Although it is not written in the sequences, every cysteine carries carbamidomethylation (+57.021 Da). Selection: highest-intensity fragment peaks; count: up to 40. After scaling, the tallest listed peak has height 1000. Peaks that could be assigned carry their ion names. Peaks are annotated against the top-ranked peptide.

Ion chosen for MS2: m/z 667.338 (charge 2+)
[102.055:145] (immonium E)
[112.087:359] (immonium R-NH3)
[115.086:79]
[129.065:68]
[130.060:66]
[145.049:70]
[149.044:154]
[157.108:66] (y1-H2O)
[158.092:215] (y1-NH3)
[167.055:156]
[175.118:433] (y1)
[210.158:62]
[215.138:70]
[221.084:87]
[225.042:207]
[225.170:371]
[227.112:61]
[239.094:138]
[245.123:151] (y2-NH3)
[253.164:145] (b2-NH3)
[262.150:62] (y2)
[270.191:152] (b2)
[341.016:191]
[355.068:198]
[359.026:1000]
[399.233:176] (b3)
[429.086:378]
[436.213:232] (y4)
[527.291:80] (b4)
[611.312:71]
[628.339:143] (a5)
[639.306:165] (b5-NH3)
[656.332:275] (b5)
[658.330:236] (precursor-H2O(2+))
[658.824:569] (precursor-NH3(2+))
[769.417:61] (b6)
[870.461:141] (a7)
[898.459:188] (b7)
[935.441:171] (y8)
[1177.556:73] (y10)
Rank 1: RLEQEIESSSR (99%)
Formula: C53H92N18O22 | Monoisotopic mass: 1332.6634 Da | Intensity explained: 55% | Protein: Major antigen (Bma-lfi-1.2, A0A4E9EQ38) | Position in protein: 984-994 | Species: Brugia malayi

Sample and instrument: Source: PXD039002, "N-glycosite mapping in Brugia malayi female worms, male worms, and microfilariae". Origin (species): Brugia malayi. The sample: material: whole worms; time: adult female; treatment: PNGase F deglycosylation in 18O water; extract: total tryptic peptides (no enrichment). The sample was digested using trypsin. Mass spectrometer Q Exactive, fragmentation HCD.